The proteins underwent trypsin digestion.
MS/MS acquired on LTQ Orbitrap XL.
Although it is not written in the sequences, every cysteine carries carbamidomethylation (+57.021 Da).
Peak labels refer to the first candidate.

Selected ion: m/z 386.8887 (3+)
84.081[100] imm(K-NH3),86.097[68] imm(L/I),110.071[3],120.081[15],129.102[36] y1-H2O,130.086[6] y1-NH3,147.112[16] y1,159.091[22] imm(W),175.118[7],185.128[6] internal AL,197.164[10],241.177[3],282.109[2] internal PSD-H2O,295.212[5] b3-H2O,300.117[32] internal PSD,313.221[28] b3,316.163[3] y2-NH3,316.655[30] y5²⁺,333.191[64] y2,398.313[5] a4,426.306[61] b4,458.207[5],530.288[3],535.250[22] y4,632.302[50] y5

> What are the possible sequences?
  KALLTPSDWK [99%]

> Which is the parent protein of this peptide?
Universal stress protein family (PP_2187, Q88KV2), residues 103 to 112.

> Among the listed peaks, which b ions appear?
b3 and b4.

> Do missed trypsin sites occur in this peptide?
1 (after K1).

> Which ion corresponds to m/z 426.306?
m/z 426.306 is due to b4, that is, the first 4 residues (KALL), charge 1+.